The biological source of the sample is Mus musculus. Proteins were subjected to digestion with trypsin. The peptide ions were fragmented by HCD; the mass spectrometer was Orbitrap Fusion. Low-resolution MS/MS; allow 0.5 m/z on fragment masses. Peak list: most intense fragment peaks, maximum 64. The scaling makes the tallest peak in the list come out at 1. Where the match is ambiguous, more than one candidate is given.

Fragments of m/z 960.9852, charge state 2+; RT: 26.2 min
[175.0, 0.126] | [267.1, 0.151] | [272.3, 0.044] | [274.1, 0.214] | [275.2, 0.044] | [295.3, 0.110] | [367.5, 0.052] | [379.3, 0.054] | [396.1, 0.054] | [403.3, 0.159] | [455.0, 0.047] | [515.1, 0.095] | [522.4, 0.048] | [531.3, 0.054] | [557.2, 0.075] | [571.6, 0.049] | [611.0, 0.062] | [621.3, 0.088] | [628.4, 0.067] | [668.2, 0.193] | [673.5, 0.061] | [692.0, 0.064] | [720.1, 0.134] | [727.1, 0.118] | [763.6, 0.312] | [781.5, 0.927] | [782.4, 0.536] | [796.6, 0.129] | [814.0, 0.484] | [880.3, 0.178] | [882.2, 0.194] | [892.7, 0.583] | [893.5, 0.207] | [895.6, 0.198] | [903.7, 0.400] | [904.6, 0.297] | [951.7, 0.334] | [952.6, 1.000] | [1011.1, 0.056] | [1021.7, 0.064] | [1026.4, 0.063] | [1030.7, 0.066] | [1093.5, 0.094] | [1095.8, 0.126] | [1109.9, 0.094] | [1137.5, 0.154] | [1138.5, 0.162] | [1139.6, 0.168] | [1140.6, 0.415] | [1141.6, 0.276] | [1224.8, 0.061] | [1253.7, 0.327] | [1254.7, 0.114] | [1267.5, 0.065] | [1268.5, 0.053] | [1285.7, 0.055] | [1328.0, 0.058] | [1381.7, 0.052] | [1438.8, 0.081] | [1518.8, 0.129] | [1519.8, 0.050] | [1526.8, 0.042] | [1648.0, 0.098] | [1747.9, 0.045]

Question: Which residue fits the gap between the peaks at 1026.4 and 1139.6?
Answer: Gap: 113.2 | Match: leucine or isoleucine (L/I) | Residue mass: 113.1

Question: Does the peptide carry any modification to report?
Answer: No, none.

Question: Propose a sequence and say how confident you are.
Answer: {"YMTSGQGSLTLNHKEVR": "99%"}

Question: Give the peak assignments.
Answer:
ion	m/z
y1	175.0
a2	267.1
y2	274.1
b2	295.3
b3	396.1
y3	403.3
b5-18	522.4
y4	531.3
b6	668.2
y13^2	720.1
y14^2	763.6
y15^2	814.0
y7	895.6
p-18^2	951.7
b10	1026.4
y9	1109.9
b11	1139.6
y11	1253.7
y11 isotope	1254.7
y12	1381.7
y13	1438.8
b14	1518.8
b14 isotope	1519.8
b15	1648.0